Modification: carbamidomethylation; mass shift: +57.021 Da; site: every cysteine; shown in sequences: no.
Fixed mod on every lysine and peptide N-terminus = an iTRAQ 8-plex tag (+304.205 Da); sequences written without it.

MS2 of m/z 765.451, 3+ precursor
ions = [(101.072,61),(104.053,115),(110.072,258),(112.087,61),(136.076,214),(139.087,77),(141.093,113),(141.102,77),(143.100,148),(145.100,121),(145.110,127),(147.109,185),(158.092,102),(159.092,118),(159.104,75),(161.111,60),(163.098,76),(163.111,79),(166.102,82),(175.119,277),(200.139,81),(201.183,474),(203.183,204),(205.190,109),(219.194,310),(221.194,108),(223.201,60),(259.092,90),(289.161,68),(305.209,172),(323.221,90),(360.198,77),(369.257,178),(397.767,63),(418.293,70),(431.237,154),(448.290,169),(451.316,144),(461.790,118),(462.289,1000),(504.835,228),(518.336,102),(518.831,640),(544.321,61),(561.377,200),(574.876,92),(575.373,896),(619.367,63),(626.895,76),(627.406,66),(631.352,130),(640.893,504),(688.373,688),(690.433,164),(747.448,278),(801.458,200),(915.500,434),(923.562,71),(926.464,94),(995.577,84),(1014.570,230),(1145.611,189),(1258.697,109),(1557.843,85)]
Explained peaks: 104.053 [M immonium] | 112.087 [R-NH3 immonium] | 158.092 [y(1)-NH3] | 175.119 [y(1)] | 289.161 [y(3)] | 360.198 [y(4)] | 369.257 [b(1)++] | 397.767 [b(2)++] | 431.237 [y(5)] | 462.289 [b(3)++] | 518.831 [b(4)++] | 544.321 [y(6)] | 575.373 [b(5)++] | 631.352 [y(7)] | 640.893 [b(6)++] | 688.373 [y(8)] | 690.433 [b(7)++] | 747.448 [b(8)++] | 801.458 [y(9)] | 915.500 [y(10)] | 923.562 [b(3)] | 1014.570 [y(11)] | 1145.611 [y(12)] | 1258.697 [y(13)] | 1557.843 [y(16)]
Assignment: KGEILMVNIGSLAAGGR
Certainty: near certain
Alternatives: none
Modified residues: only the fixed ones; Chemical formula: C86[13C]14H176N28[15N]2O28S; Cleavages seen: 15 of 16; Neutral mass: 2293.331 Da; Residues whose order the peaks leave open: none

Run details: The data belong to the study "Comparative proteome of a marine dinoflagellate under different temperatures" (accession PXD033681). The material is from Prorocentrum donghaiense. Recorded for this sample: material: cells; medium: K medium in filtered seawater (30 psu); itraq mix: 19, 22, 25 and 28 °C, two biological replicates each. enzyme=trypsin. Instrument used: Q Exactive. Fragmentation used: HCD.